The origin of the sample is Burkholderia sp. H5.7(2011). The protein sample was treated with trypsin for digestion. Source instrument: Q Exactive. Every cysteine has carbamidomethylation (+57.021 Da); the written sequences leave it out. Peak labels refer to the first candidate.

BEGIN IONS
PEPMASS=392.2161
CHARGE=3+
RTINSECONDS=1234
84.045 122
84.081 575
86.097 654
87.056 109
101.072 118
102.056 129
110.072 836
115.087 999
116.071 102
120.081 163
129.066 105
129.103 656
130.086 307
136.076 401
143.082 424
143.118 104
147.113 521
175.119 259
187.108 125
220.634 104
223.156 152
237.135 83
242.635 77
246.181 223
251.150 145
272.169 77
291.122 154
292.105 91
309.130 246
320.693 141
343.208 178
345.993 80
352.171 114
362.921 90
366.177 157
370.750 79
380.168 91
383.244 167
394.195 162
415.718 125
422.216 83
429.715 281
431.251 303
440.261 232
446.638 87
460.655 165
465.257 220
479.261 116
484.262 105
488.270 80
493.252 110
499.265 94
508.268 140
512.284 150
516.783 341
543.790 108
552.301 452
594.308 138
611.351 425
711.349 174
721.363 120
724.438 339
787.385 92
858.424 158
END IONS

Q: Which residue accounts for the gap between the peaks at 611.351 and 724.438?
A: The spacing of 113.087 matches leucine or isoleucine (L/I), whose residue mass is 113.084.

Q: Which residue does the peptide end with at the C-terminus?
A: K = lysine.

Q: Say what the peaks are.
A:
147.11 y1
246.18 y2
383.24 y3
512.28 y4
611.35 y5
724.44 y6
431.25 y7(2+)
488.27 y8(2+)
516.78 y9(2+)
552.30 y10(2+)
143.08 b2
129.10 y1-H2O
130.09 y1-NH3
508.27 y9-NH3(2+)
543.79 y10-NH3(2+)
115.09 a2
101.07 int AG-CO
129.07 int AG
223.16 int HI-CO
237.14 int HV
251.15 int HI
309.13 int GNH
366.18 int VEH
380.17 int AGNH
422.22 int GNHI
479.26 int HIVE
84.05 imm. E-H2O
84.08 imm. K-NH3
86.10 imm. L/I
87.06 imm. N
102.06 imm. E
110.07 imm. H

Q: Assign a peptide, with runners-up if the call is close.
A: AAGNHIVEHVK
ID confidence: 0.99